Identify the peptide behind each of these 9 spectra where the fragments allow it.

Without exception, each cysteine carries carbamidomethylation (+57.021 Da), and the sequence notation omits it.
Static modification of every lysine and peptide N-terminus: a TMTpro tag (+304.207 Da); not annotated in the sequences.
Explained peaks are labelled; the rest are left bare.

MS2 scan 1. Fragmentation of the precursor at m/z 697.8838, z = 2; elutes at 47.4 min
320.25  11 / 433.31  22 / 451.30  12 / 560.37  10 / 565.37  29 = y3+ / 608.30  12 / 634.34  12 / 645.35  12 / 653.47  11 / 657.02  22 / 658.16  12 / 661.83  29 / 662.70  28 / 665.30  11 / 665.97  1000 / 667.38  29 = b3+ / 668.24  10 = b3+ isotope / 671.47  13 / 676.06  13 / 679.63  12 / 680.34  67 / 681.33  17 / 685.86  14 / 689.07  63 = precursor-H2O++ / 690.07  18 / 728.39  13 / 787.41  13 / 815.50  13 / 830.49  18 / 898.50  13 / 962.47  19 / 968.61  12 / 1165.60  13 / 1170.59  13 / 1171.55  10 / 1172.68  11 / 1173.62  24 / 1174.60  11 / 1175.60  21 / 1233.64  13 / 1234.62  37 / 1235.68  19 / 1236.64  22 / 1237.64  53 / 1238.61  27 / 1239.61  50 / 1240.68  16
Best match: QM[+15.9949]SYGGK (confidence 90%)
Mods: oxidation on M2
Calculated monoisotopic mass: 1393.7521 Da
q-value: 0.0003
Taxon: Homo sapiens

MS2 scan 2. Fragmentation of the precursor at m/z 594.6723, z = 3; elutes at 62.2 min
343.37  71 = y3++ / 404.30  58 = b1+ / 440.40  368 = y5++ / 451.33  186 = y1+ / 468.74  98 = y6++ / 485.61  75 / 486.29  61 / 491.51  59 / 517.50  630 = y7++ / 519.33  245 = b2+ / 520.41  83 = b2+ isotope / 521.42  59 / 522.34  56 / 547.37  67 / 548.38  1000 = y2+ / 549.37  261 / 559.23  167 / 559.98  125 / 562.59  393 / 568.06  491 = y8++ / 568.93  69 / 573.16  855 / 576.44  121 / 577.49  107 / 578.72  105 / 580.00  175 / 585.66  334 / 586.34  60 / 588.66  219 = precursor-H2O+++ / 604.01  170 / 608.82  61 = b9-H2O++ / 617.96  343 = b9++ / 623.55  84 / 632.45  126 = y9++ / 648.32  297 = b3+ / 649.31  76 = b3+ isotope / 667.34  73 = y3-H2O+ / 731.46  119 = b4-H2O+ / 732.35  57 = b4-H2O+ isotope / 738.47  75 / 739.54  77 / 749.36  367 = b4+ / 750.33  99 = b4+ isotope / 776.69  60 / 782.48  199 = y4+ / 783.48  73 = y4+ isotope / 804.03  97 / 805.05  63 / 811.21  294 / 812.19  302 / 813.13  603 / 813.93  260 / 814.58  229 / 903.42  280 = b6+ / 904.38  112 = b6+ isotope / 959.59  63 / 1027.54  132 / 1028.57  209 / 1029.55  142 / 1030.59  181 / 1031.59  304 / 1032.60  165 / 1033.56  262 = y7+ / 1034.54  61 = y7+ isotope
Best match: VDETPGPPHPK (confidence 99%)
Mods: only the fixed ones
Calculated monoisotopic mass: 1780.9969 Da
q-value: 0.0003
Taxon: Homo sapiens

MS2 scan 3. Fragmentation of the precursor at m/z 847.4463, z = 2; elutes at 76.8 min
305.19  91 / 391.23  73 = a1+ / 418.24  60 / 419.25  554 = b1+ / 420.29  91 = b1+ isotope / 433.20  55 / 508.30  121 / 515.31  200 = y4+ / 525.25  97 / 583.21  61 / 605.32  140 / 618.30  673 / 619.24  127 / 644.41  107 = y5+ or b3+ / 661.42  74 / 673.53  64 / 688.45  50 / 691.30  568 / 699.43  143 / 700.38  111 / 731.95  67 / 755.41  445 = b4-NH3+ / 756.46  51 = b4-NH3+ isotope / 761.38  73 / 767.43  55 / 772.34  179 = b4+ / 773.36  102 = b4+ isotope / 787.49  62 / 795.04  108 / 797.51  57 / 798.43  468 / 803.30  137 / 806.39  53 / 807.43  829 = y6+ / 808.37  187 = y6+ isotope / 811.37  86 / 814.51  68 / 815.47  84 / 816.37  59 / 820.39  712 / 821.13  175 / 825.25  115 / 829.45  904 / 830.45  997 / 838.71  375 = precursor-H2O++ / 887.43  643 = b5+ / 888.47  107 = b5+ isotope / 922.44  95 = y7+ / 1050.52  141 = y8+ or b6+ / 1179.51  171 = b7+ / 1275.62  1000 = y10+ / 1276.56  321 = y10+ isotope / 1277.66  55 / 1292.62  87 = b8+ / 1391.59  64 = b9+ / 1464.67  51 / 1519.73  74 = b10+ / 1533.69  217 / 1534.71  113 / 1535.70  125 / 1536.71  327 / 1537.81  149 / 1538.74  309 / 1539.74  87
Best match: NPQQDYELVQR (confidence 99%)
Mods: only the fixed ones
Calculated monoisotopic mass: 1692.8756 Da
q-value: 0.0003
Taxon: Homo sapiens

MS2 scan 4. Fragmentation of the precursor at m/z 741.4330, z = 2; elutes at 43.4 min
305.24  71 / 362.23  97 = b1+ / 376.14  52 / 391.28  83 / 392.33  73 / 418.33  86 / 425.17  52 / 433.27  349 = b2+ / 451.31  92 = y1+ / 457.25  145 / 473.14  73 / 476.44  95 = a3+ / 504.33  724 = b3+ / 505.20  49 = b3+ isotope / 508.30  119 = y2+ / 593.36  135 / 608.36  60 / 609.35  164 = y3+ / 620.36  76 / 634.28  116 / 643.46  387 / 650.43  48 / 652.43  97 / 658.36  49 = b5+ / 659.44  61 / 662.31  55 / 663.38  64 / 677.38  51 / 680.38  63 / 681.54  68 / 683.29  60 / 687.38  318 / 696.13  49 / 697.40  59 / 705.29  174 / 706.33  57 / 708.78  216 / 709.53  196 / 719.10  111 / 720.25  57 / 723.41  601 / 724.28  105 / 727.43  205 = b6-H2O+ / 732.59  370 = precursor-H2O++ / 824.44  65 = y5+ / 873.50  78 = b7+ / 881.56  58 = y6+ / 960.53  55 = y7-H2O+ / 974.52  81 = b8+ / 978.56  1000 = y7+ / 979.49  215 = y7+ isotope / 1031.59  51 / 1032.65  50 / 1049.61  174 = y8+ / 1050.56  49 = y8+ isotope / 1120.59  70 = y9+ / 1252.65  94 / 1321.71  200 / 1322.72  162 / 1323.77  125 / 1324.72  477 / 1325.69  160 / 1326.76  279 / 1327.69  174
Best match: GAAPGSQTGK (confidence 99%)
Mods: only the fixed ones
Calculated monoisotopic mass: 1480.8495 Da
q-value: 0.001
Taxon: Homo sapiens

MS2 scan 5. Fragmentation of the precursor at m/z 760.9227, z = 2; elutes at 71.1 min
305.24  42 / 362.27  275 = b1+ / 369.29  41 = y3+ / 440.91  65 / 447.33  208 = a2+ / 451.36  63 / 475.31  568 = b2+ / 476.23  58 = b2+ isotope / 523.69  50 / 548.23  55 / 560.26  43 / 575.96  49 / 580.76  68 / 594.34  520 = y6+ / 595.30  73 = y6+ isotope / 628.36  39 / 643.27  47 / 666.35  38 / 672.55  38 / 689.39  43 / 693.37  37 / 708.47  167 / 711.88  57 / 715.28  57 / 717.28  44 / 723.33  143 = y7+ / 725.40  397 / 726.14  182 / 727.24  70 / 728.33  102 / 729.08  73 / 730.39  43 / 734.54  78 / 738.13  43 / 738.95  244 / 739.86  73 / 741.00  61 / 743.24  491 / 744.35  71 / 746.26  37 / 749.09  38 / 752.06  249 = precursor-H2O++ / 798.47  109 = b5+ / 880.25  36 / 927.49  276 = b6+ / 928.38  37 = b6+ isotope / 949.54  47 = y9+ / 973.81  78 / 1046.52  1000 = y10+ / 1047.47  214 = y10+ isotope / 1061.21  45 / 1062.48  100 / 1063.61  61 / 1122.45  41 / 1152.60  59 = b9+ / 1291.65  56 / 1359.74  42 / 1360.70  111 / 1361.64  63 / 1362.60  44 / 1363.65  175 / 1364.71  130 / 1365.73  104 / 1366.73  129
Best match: GIPPEEPGAPPR (confidence 98%)
Mods: only the fixed ones
Calculated monoisotopic mass: 1519.8319 Da
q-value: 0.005
Taxon: Homo sapiens

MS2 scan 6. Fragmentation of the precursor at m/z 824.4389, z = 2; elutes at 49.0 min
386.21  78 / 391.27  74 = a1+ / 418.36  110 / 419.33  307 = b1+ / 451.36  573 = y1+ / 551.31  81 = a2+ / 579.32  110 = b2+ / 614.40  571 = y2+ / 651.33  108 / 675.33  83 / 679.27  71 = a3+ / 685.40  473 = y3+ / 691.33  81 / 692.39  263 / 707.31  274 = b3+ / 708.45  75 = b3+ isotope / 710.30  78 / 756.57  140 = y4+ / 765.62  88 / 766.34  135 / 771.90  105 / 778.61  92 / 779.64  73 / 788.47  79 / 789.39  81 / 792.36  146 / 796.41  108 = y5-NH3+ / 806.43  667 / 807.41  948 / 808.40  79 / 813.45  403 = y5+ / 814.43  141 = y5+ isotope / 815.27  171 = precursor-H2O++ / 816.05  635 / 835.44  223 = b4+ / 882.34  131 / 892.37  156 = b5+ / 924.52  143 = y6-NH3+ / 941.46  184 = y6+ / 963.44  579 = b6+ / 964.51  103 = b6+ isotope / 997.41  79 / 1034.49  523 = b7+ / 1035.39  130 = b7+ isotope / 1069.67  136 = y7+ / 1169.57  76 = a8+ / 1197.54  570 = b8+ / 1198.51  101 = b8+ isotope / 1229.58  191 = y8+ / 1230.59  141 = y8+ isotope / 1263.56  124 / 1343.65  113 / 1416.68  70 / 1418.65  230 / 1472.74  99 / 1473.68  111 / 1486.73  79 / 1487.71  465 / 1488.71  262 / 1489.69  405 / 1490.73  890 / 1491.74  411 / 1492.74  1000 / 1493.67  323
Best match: NCQQGAAYK (confidence 99%)
Mods: only the fixed ones
Calculated monoisotopic mass: 1646.8696 Da
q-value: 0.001
Taxon: Homo sapiens

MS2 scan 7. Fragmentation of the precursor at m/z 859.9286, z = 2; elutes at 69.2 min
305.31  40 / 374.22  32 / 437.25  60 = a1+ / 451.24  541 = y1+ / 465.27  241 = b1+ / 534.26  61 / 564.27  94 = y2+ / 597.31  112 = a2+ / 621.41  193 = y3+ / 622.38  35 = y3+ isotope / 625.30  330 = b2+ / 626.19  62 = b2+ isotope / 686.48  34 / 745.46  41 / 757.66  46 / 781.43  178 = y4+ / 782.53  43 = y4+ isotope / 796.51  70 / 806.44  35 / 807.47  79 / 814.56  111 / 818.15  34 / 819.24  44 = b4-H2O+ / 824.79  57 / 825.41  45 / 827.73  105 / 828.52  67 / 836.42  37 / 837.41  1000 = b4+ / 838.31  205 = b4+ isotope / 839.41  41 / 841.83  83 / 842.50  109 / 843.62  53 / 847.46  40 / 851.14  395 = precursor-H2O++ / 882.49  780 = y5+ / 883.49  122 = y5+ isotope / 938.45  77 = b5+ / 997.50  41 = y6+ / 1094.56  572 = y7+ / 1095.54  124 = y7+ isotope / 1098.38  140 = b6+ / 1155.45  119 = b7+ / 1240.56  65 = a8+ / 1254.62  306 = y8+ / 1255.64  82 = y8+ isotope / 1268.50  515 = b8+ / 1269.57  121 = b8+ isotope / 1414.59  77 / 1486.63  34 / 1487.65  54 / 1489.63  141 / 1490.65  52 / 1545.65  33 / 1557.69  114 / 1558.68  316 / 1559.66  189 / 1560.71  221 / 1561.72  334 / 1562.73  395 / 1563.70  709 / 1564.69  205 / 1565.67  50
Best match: CCPDTCGIK (confidence 99%)
Mods: only the fixed ones
Calculated monoisotopic mass: 1717.8447 Da
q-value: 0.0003
Taxon: Homo sapiens

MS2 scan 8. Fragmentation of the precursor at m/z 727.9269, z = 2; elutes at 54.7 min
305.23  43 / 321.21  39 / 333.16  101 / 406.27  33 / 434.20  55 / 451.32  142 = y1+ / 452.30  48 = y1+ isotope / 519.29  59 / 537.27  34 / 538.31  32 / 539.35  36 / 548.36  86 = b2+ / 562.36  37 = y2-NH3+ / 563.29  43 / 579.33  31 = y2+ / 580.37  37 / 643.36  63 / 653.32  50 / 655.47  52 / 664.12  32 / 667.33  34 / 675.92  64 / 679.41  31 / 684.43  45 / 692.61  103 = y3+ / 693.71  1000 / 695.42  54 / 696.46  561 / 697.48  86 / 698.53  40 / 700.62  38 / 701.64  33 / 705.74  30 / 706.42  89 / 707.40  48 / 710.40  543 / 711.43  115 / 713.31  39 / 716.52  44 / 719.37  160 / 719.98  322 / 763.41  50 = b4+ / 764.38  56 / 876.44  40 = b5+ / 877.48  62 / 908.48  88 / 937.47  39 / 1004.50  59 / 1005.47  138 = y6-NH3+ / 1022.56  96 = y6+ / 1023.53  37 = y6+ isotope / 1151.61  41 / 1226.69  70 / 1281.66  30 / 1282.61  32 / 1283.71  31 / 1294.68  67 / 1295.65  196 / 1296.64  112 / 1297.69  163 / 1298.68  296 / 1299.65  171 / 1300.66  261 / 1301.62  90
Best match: QDSQLQK (confidence 35%) or ENTNLQK (confidence 25%)
More than one sequence is compatible with the scan.

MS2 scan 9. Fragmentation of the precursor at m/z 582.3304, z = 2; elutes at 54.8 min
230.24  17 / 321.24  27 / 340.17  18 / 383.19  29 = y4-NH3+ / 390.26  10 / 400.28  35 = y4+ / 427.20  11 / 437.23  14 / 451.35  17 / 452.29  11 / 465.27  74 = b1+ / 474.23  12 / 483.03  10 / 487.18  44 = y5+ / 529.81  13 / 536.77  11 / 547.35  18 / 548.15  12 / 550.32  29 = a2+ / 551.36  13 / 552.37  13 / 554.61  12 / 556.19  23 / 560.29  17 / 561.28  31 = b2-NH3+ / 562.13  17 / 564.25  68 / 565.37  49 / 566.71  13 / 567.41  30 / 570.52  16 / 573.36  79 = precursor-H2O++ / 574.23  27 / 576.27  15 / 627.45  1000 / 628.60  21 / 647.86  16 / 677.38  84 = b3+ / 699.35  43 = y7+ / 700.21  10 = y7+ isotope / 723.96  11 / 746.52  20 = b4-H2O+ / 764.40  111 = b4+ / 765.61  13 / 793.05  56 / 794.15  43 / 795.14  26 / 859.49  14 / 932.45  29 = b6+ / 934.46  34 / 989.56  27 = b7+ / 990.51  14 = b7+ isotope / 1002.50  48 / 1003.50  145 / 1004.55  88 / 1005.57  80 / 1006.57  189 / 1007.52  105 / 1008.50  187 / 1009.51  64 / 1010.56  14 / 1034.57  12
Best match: CIVSPAGR (confidence 90%)
Mods: only the fixed ones
Calculated monoisotopic mass: 1162.6453 Da
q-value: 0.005
Taxon: Homo sapiens

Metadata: Organism(s): Homo sapiens. Recorded for this sample: strain: HEK293; material: streptavidin pulldown of cell lysate; extract: biotinylated proteins (BASU proximity labelling, streptavidin enrichment); mixed conditions: ZIKV sfRNA-BoxB or control RNA motif, Zika virus or mock infection. Digested with trypsin. MS/MS on Q Exactive HF, fragmentation by CID. The fragment scans are low resolution (about ±0.5 m/z).